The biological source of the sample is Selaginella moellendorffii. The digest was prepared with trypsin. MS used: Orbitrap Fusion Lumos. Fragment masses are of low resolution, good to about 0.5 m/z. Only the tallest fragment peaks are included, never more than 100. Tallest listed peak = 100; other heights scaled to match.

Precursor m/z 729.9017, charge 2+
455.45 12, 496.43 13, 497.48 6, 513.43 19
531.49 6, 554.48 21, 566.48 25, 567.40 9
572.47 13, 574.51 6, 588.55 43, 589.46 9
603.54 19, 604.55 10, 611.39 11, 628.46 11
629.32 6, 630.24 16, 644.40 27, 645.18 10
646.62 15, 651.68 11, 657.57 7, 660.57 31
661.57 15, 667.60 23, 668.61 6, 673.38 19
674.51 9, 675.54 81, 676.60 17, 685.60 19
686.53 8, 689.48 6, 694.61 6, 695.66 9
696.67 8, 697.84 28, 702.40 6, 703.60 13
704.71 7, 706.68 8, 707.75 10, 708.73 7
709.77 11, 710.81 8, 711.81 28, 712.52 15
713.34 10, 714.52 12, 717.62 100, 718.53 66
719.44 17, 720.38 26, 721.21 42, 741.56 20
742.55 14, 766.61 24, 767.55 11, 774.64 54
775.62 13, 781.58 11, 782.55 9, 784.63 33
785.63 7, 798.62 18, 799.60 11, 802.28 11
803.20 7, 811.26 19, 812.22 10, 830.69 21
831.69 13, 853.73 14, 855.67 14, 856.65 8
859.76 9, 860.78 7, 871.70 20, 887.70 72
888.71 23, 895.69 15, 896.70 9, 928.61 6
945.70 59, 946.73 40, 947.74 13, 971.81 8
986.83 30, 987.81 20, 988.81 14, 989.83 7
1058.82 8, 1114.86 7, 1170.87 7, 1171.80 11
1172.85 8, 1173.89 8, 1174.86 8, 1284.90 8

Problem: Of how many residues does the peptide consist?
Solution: Its length is 15 residues.

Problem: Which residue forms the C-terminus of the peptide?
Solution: R = arginine.

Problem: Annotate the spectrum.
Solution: 531.49 [y4+], 588.55 [y5+], 675.54 [y6+], 774.64 [y7+], 887.70 [y8+], 986.83 [y9+], 1114.86 [y11+], 630.24 [y13++], 572.47 [b7+], 685.60 [b8+], 784.63 [b9+], 871.70 [b10+], 928.61 [b11+], 1171.80 [b13+], 1284.90 [b14+], 513.43 [y4-H2O+], 455.45 [b6-H2O+], 554.48 [b7-H2O+], 667.60 [b8-H2O+], 766.61 [b9-H2O+], 721.21 [prec-H2O++], 589.46 [y5+ iso1], 668.61 [b8-H2O+ iso1], 676.60 [y6+ iso1], 767.55 [b9-H2O+ iso1], 775.62 [y7+ iso1], 785.63 [b9+ iso1], 888.71 [y8+ iso1], 987.81 [y9+ iso1], 1172.85 [b13+ iso1]

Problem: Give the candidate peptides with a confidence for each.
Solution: SLGSGAVLVSGNELR
Chance of being right: 0.99

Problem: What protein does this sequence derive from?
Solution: diaminopimelate decarboxylase (SELMODRAFT_182543, D8STL6), residues 139 to 153.

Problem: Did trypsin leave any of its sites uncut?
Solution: Zero.

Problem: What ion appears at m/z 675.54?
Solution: m/z 675.54 corresponds to y6+, i.e. the last 6 residues (SGNELR), charge 1+.

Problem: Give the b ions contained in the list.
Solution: b7, b8, b9, b10, b11, b13 and b14.